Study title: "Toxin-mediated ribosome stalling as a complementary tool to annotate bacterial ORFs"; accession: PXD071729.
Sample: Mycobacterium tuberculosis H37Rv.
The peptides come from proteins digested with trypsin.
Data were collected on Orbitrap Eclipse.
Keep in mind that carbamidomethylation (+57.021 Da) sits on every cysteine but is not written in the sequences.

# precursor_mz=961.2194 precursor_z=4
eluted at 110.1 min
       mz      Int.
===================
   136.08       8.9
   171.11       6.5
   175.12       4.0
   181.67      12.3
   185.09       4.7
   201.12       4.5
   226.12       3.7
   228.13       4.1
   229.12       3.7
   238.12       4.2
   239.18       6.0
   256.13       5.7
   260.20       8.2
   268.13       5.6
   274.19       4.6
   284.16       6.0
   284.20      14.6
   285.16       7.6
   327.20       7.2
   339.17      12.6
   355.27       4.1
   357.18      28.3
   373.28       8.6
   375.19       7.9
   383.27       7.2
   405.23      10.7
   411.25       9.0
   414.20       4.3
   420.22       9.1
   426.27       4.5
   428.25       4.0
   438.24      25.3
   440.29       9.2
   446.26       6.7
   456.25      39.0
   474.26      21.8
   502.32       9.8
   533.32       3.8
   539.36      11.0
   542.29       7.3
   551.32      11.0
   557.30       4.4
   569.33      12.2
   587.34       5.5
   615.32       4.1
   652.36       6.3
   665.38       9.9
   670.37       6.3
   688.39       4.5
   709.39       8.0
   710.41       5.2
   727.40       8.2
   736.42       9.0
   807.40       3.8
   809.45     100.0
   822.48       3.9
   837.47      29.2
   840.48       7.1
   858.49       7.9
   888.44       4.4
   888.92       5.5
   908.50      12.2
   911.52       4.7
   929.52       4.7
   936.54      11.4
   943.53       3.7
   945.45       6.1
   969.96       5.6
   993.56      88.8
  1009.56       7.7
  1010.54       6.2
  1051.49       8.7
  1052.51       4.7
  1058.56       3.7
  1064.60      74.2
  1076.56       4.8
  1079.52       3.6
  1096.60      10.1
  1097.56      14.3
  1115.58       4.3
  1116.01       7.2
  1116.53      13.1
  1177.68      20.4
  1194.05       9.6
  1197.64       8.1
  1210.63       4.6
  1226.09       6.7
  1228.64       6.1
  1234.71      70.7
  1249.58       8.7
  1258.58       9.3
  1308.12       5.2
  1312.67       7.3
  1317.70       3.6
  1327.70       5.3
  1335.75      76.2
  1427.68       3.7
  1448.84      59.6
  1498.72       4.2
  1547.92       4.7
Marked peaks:
mz,ion
175.12,y1
274.19,y2
411.25,y3
542.29,y4
809.45,y7
405.23,y7^2
908.50,y8
1009.56,y9
1096.60,y10
1197.64,y11
1312.67,y12
438.24,y12^3
1427.68,y13
1498.72,y14
888.44,y16^2
969.96,y17^2
1051.49,y18^2
1116.01,y19^2
1194.05,y21^2
171.11,b2
284.20,b3
383.27,b4
440.29,b5
539.36,b6
710.41,b8
1228.64,b13
1327.70,b14
1249.58,y22-NH3^2
1210.63,b13-H2O
355.27,a4
285.16,internal VQG
414.20,internal QGVE
428.25,internal SLVQ
136.08,Imm-Y
Proposed peptide: VAIVGVGNCASSLVQGVEYYYNADDTSTVPGLMHVR [99%]
Formula: C167H261N45O55S2; Calculated monoisotopic mass: 3840.8451 Da; Precursor mass error: +0.9 ppm; Share of listed intensity explained: 29%; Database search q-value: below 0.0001; Source protein: Inositol-3-phosphate synthase (ino1, P9WKI1); Protein positions: 18-53; Species: Mycobacterium tuberculosis
Probable second peptide in the scan: ATTTVITGLAGVTAYEILK, 2+, precursor 961.55. Ions: y2 260.20, y3 373.28, b4 375.19, b5 474.26, y4 502.32, y5 665.38, y6 736.42, y7 837.47, b9 858.49, b10 929.52, y8 936.54, y9 993.56, y10 1064.60, y11 1177.68, y12 1234.71, y13 1335.75, y14 1448.84